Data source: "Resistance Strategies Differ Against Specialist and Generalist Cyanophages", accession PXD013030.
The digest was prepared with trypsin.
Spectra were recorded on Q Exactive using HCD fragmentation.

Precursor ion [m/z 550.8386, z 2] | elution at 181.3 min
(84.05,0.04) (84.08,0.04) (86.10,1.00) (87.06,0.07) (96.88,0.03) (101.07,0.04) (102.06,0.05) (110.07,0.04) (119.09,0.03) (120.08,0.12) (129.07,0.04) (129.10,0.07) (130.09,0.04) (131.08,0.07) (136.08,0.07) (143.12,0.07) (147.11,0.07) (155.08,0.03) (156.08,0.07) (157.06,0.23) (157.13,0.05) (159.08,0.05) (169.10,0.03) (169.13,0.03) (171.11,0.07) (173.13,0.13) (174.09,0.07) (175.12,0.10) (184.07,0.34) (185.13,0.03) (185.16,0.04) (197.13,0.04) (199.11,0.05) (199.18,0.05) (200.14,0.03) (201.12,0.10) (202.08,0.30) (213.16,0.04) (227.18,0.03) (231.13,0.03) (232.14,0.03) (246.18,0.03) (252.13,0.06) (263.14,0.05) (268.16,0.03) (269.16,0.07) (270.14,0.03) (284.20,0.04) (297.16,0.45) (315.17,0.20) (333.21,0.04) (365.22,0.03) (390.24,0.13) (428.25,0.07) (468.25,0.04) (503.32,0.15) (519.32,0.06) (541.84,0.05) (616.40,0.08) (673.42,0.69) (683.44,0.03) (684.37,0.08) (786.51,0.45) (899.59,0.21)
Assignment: [Carbamidomethyl]-GSLLGIIGSVK
Reliability: 65%
Alternatives: something else [35%]
Precursor neutral mass: 1099.663 Da
Explained peaks:
| m/z | ion |
|---|---|
| 84.08 | immonium K-NH3 |
| 86.10 | immonium L/I |
| 87.06 | a1 |
| 129.10 | y1-H2O |
| 130.09 | y1-NH3 |
| 143.12 | LG-CO internal |
| 147.11 | y1 |
| 171.11 | LG internal |
| 173.13 | SL-CO internal |
| 174.09 | a2 |
| 184.07 | b2-H2O |
| 199.18 | LL-CO internal |
| 201.12 | SL internal |
| 202.08 | b2 |
| 227.18 | LL internal |
| 246.18 | y2 |
| 284.20 | LLG internal |
| 297.16 | b3-H2O |
| 315.17 | b3 |
| 333.21 | y3 |
| 390.24 | y4 |
| 428.25 | b4 |
| 503.32 | y5 |
| 541.84 | precursor-H2O^2 |
| 616.40 | y6 |
| 673.42 | y7 |
| 786.51 | y8 |
| 899.59 | y9 |